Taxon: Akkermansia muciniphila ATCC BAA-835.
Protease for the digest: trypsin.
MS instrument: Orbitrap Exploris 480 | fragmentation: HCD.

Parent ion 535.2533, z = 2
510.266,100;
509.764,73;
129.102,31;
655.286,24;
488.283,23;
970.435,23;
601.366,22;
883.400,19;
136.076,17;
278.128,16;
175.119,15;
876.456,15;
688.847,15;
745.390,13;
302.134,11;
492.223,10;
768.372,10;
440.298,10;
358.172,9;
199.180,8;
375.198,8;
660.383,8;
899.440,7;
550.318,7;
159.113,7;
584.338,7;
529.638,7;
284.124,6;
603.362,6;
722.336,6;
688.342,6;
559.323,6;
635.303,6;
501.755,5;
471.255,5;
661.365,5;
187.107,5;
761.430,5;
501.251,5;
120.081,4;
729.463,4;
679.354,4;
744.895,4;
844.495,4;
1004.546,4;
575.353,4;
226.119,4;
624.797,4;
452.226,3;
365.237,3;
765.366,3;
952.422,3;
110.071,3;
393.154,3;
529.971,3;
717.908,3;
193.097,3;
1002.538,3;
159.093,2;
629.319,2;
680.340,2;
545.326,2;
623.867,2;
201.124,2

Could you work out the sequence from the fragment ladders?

Precursor m/z 535.2533 at 2+ works out to 1068.492 Da neutral mass.

The y ions, taken from the C-terminus, build up from water plus a proton (19.018):
y1 175.119: +156.101 = R
y2 278.128: +103.009 = C
y3 393.154: +115.026 = D
y4 492.223: +99.069 = V
y5 655.286: +163.063 = Y
y6 768.372: +113.086 = L/I
y7 883.400: +115.028 = D
y8 970.435: +87.035 = S
Remainder from the last y ion to MH+: 99.06 = V

b series read N-terminus first; origin at a proton (1.007):
b2 187.107: +186.100 = tentatively S + V, order unknown
b3 302.134: +115.027 = D

VSDLYVDCR matches; calculated mass 1068.491 Da. The ladders do not distinguish L from I.

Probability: 99%
Annotation: y1+ 175.12, y2+ 278.13, y3+ 393.15, y4+ 492.22, y5+ 655.29, y6+ 768.37, y7+ 883.40, y8+ 970.44, b2+ 187.11, b3+ 302.13, y8-H2O+ 952.42, b3-H2O+ 284.12, a2+ 159.11, imm Y 136.08